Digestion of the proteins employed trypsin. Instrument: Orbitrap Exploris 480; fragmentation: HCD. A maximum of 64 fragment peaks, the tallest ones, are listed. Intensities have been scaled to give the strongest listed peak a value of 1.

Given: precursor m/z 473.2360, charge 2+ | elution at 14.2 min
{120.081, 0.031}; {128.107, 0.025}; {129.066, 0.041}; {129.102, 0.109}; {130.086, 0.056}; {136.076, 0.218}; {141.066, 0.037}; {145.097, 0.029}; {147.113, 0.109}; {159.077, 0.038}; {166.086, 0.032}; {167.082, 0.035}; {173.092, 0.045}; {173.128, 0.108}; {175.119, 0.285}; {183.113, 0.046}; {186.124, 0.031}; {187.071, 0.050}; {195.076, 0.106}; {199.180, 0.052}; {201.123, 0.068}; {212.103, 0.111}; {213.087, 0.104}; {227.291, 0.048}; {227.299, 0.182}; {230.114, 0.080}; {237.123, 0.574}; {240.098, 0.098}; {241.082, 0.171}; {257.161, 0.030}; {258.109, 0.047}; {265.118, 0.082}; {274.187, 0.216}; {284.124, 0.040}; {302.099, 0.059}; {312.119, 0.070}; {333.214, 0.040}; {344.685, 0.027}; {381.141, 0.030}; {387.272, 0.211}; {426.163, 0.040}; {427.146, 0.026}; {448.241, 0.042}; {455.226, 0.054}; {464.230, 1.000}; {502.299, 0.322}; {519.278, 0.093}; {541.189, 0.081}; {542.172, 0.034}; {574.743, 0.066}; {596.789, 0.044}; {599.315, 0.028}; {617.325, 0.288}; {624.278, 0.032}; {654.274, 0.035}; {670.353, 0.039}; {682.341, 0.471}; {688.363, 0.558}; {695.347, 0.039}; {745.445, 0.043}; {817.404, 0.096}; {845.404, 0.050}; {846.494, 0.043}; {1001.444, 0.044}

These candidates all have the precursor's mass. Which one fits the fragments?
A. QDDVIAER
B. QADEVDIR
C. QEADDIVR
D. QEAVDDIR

C. A count of matched b and y ions gives 2 for A, 3 for B, 9 for C and 6 for D.

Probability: 99%
Labelled peaks:
m/z 159.077: AD-CO internal
m/z 175.119: y(1)
m/z 187.071: AD internal
m/z 230.114: a(2)
m/z 240.098: b(2)-H2O
m/z 241.082: b(2)-NH3
m/z 257.161: y(2)-NH3
m/z 258.109: b(2)
m/z 274.187: y(2)
m/z 302.099: ADD internal
m/z 312.119: b(3)-NH3
m/z 344.685: y(6) 2+
m/z 387.272: y(3)
m/z 426.163: b(4)-H2O
m/z 427.146: b(4)-NH3
m/z 464.230: precursor-H2O 2+
m/z 502.299: y(4)
m/z 541.189: b(5)-H2O
m/z 542.172: b(5)-NH3
m/z 599.315: y(5)-H2O
m/z 617.325: y(5)
m/z 654.274: b(6)-H2O
m/z 670.353: y(6)-H2O
m/z 688.363: y(6)
m/z 817.404: y(7)